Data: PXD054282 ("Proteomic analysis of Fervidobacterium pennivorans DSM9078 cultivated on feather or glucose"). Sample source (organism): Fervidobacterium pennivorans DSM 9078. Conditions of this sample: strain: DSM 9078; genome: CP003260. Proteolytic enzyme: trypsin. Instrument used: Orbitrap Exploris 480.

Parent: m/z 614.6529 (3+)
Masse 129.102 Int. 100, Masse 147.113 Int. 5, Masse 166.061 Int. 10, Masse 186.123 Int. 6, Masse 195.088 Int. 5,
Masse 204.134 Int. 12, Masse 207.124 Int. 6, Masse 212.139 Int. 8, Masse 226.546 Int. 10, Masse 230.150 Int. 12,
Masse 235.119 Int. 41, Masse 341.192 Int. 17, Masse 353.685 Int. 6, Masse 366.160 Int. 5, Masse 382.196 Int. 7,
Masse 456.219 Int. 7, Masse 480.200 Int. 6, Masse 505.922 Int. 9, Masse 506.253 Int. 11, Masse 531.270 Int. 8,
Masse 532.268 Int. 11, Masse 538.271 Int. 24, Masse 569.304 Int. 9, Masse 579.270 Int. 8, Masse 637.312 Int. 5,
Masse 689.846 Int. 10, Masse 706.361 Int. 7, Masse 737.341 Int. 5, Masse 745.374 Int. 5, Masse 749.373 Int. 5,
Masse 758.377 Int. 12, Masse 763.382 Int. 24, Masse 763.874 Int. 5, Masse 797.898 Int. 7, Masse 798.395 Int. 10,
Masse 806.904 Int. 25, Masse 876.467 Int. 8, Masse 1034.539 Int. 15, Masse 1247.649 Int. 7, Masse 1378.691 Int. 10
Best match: TKPHMNVGTIGHIDHGK
Confidence in the match: near certain, 99%
Other candidates: none close
PTMs: none | Elemental formula: C79H128N26O23S | Calculated mass: 1840.9366 Da | Mass error: +0.1 ppm | Explained intensity: 89% | Bond coverage: 13 of 16 | Protein's organism: Fervidobacterium pennivorans | Residues the ladder does not order: T1-K2, N6-V7, G8-T9
Identified fragments: 147.113 y1 | 204.134 y2 | 341.192 y3 | 456.219 y4 | 569.304 y5 | 706.361 y6 | 353.685 y6^2+ | 763.382 y7 | 382.196 y7^2+ | 876.467 y8 | 1034.539 y10 | 1247.649 y12 | 1378.691 y13 | 689.846 y13^2+ | 758.377 y14^2+ | 505.922 y14^3+ | 806.904 y15^2+ | 538.271 y15^3+ | 230.150 b2 | 129.102 y1-H2O | 186.123 y2-H2O | 745.374 y7-H2O | 749.373 y14-H2O^2+ | 797.898 y15-H2O^2+ | 798.395 y15-NH3^2+ | 212.139 b2-H2O | 195.088 internal-GH | 207.124 internal-PH-CO | 235.119 internal-PH | 366.160 internal-PHM | 480.200 internal-PHMN | 579.270 internal-PHMNV | 506.253 y14^3+ isotope